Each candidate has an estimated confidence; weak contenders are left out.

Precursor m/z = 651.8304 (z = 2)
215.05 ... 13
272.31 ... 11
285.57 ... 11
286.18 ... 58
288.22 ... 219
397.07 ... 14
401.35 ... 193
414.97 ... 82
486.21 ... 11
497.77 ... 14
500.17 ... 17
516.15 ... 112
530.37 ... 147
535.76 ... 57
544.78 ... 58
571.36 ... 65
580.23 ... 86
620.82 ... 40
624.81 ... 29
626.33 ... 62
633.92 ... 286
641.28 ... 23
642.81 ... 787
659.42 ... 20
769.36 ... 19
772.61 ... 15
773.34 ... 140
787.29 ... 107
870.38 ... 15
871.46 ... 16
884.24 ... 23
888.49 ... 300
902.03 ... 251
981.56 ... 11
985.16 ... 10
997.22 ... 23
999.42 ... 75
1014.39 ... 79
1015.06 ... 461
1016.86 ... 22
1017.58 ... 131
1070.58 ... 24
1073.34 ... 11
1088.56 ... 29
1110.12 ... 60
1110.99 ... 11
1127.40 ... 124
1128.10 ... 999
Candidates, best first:
  (+42.01)-TAAETQEELLR [0.99]
Modified residues: acetylation on the N-terminus
Molecular formula: C54H91N15O22
Matched intensity: 52%
Backbone bonds with an ion: 8 of 10
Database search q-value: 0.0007
Protein match: Nascent polypeptide associated complex alpha chain (Os01g0938900, Q7F347)
Protein positions: 2-12
Protein's organism: Oryza sativa
Precursor neutral mass: 1301.646 Da
Order taken from the database: Q6-E7, L10-R11
Fragment matches: 286.18: b(3), 288.22: y(2), 401.35: y(3), 414.97: b(4), 516.15: b(5), 530.37: y(4), 535.76: y(9)-H2O^2, 544.78: y(9)^2, 571.36: y(10)-H2O^2, 580.23: y(10)^2, 626.33: b(6)-H2O, 641.28: y(5)-H2O, 642.81: precursor-H2O^2, 773.34: b(7), 787.29: y(6), 884.24: b(8)-H2O, 888.49: y(7), 999.42: y(8)-H2O, 1017.58: y(8), 1070.58: y(9)-H2O, 1088.56: y(9)

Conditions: The sample material stems from Oryza sativa. Sample details: material: undifferentiated cultured cells; extract: tryptic digest; fraction: SCX flow-through. Digested with trypsin. Fragmentation: CID; instrument: LTQ Orbitrap. Fragment m/z values are accurate only to about 0.5.